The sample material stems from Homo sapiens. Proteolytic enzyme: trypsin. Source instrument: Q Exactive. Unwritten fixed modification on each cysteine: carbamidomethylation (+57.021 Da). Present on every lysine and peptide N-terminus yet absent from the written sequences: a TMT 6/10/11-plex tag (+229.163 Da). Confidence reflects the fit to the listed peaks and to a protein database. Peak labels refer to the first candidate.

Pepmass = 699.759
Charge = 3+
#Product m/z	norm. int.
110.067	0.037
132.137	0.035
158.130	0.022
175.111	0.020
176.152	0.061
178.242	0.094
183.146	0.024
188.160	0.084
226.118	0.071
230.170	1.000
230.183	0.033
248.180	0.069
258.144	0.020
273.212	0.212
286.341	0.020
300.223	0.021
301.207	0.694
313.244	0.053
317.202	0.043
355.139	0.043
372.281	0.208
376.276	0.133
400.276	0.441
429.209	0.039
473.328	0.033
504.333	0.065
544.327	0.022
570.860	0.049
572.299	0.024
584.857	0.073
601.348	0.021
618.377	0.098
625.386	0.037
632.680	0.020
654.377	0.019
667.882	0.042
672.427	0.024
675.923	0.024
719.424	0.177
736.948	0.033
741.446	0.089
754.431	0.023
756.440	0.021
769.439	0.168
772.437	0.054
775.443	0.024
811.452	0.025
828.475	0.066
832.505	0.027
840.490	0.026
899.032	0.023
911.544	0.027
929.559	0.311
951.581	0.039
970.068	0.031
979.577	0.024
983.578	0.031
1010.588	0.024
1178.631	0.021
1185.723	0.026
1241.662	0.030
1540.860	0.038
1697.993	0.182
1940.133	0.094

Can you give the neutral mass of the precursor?
2096.255 Da. Working: subtract the proton mass 1.00728 from the m/z, then multiply by 3.

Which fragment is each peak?
376.276 -> y1 +K; 504.333 -> y2 +Q; 618.377 -> y3 +N; 719.424 -> y4 +T; 832.505 -> y5 +I; 929.559 -> y6 +P; 672.427 -> y8++ +GK; 736.948 -> y9++ +E; 1697.993 -> y11 +PQ; 899.032 -> y12++ +V; 301.207 -> b1 +A; 400.276 -> b2 +V; 625.386 -> b4 +PQ; 754.431 -> b5 +E; 811.452 -> b6 +G; 584.857 -> b7++ +K; 601.348 -> y3-NH3; 911.544 -> y6-H2O; 840.490 -> y11-H2O++; 273.212 -> a1; 372.281 -> a2; 226.118 -> internal-PQ; 544.327 -> internal-EGK; 769.439 -> internal-PQEGK; 230.170 -> tag ion

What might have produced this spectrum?
AVPQEGKPITNQK
Posterior probability: 99%

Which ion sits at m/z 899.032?
Identity of m/z 899.032: y12++ - the last 12 residues (VPQEGKPITNQK), charge 2+.

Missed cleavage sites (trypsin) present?
It has none.

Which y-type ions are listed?
y1, y2, y3, y4, y5, y6, y8, y9, y11 and y12.